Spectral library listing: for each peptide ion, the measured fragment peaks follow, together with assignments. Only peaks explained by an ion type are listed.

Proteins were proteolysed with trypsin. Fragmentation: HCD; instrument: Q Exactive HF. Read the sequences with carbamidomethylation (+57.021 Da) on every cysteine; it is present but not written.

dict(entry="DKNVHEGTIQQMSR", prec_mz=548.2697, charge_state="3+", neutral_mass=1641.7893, ions=[
    (158.091, 28, "y1-NH3"),
    (175.118, 100, "y1"),
    (226.119, 28, "b2-H2O"),
    (244.130, 16, "b2"),
    (245.126, 19, "y2-NH3"),
    (262.152, 43, "y2"),
    (393.190, 52, "y3"),
    (504.225, 22, "y4-NH3"),
    (521.250, 77, "y4"),
    (594.304, 19, "b5"),
    (631.295, 17, "y5-H2O"),
    (632.283, 54, "y5-NH3"),
    (649.309, 99, "y5"),
    (762.390, 41, "y6"),
    (764.398, 18, "y13²⁺"),
    (863.414, 22, "b8-H2O"),
    (881.404, 30, "b8"),
    (920.451, 38, "y8"),
    (1049.504, 24, "y9")
])
Match confidence: 0.99

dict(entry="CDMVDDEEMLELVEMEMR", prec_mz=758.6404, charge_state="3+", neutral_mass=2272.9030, ions=[
    (158.092, 10, "y1-NH3"),
    (175.119, 41, "y1"),
    (185.165, 18, "int LV-CO"),
    (201.124, 15, "int VE-CO"),
    (213.160, 10, "int LV"),
    (215.140, 26, "int LE-CO"),
    (229.119, 14, "int VE"),
    (243.134, 30, "int LE"),
    (276.065, 28, "b2"),
    (289.132, 10, "y2-NH3"),
    (306.160, 42, "y2"),
    (407.106, 33, "b3"),
    (435.203, 15, "y3"),
    (506.169, 16, "b4"),
    (566.243, 49, "y4"),
    (621.198, 12, "b5"),
    (677.269, 11, "y5-H2O"),
    (695.285, 96, "y5"),
    (736.229, 11, "b6"),
    (794.354, 100, "y6"),
    (865.270, 16, "b7"),
    (907.439, 66, "y7"),
    (994.312, 53, "b8"),
    (1018.470, 10, "y8-H2O"),
    (1036.481, 64, "y8"),
    (1125.351, 23, "b9"),
    (1149.564, 23, "y9")
])
Match confidence: 0.99

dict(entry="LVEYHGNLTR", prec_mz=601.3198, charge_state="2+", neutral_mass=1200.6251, ions=[
    (136.076, 44, "imm Y"),
    (158.092, 9, "y1-NH3"),
    (175.119, 52, "y1"),
    (185.165, 100, "a2"),
    (200.139, 18, "int NL-CO"),
    (201.123, 10, "int VE-CO"),
    (213.160, 53, "b2"),
    (228.135, 7, "int NL"),
    (229.118, 9, "int VE"),
    (276.167, 5, "y2"),
    (301.128, 8, "int YH"),
    (342.204, 22, "b3"),
    (349.191, 6, "y6²⁺"),
    (430.171, 7, "int EYH"),
    (486.237, 4, "y8-H2O²⁺"),
    (503.294, 7, "y4"),
    (560.316, 66, "y5"),
    (680.349, 5, "y6-NH3"),
    (697.375, 54, "y6"),
    (860.438, 37, "y7"),
    (971.468, 7, "y8-H2O"),
    (972.466, 7, "y8-H2O iso1"),
    (989.481, 63, "y8"),
    (1088.549, 6, "y9")
])
Match confidence: 0.99